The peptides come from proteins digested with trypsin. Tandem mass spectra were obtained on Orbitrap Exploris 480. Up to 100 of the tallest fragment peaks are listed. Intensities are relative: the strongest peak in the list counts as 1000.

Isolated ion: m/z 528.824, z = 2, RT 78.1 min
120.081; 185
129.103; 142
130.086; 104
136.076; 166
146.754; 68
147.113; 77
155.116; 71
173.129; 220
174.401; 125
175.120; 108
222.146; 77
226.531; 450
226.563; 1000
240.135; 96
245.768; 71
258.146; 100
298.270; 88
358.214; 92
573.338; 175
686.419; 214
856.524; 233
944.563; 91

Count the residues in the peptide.
10 residues in total.

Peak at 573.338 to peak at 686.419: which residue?
The match is leucine or isoleucine (L/I): gap 113.081, residue mass 113.084.

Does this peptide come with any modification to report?
No, none.

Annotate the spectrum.
175.120 y(1) +R, 573.338 y(5), 686.419 y(6) +L, 856.524 y(8) +GL, 258.146 b(3) +LSG, 240.135 b(3)-H2O, 173.129 a(2)

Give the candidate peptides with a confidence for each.
LSGLLGELVR
Confidence: high, 99%